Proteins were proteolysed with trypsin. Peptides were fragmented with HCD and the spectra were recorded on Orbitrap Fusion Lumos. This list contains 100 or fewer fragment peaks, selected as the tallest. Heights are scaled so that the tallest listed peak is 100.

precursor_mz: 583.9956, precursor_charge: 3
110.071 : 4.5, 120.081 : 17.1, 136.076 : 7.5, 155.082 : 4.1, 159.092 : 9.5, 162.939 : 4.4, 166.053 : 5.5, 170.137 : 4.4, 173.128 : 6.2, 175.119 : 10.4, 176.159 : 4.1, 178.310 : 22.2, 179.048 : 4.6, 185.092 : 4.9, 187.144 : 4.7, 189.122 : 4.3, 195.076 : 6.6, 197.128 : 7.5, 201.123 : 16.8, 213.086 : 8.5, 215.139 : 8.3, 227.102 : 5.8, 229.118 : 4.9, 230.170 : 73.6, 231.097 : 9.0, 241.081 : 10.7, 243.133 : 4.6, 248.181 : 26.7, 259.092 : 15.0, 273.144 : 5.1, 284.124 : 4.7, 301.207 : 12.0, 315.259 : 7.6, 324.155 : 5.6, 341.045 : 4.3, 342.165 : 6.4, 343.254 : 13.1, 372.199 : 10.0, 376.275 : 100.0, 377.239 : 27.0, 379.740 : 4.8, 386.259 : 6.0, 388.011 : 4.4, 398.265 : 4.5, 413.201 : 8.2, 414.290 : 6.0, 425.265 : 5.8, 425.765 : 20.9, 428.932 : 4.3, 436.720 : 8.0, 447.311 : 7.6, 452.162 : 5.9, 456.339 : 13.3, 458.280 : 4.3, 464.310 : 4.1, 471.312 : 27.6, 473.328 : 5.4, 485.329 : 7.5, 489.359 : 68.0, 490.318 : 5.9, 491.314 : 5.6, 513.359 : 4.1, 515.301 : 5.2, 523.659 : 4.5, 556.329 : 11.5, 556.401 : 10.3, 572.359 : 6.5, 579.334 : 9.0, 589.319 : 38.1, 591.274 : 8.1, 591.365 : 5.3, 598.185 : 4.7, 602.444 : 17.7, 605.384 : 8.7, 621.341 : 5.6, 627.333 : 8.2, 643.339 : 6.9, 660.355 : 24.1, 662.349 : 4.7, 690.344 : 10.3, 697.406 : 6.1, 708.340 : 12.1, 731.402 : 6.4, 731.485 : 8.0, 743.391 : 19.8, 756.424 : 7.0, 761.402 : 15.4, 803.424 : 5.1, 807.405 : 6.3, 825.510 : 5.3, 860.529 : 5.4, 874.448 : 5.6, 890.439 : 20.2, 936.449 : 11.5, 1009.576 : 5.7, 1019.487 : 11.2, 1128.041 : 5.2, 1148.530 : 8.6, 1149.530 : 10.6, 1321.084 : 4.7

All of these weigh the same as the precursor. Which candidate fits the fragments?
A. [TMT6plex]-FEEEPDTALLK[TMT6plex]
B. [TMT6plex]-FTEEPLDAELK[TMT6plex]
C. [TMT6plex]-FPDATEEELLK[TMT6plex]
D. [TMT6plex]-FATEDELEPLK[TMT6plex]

Candidate C.

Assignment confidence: 99%
Fragment annotation:
ion	m/z
Imm-F	120.081
whole tag	230.170
int. PDA	284.124
y1	376.275
b1	377.239
y2	489.359
b3	589.319
y3	602.444
b4	660.355
y4	731.485
b5-H2O	743.391
b5	761.402
y5	860.529
b6	890.439
b7	1019.487
b8	1148.530
b8 iso1	1149.530